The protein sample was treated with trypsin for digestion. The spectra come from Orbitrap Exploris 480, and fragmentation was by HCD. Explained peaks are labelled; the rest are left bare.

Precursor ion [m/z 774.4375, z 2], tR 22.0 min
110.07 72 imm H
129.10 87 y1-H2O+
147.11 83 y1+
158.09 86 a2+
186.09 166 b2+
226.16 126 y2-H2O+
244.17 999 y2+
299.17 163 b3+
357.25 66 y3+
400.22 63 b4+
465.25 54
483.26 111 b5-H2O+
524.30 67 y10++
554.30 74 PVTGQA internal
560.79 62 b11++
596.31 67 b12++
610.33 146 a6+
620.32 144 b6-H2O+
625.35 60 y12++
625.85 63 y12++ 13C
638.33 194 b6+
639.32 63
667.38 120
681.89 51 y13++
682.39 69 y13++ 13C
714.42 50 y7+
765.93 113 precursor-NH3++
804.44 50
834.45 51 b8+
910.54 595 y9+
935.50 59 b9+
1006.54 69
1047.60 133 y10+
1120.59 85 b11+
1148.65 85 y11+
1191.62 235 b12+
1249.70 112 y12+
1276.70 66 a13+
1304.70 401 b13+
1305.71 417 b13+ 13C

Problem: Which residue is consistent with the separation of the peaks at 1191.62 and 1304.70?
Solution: Subtraction gives 113.08, which matches the residue mass of leucine or isoleucine (L/I) (113.08).

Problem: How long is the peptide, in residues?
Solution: 15 residues.

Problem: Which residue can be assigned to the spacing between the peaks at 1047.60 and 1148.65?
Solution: Peak-to-peak difference 101.05; matches threonine (T), residue mass 101.05.

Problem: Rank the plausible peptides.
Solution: NALTTHPVTGQALPK
Chance of being right: 99%

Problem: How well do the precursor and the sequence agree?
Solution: theoretical_mz=774.4306; error=+8.8 ppm.

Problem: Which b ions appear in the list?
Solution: b2, b3, b4, b6, b8, b9, b11, b12 and b13.

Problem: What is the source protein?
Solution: Aldehyde ferredoxin oxidoreductase (C3Y92_00790, A0A4V0YQC8, Solidesulfovibrio carbinolicus), residues 228 to 242.

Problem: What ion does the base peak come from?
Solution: For m/z 244.17, the assignment is y2+: the last 2 residues (PK), charge 1+.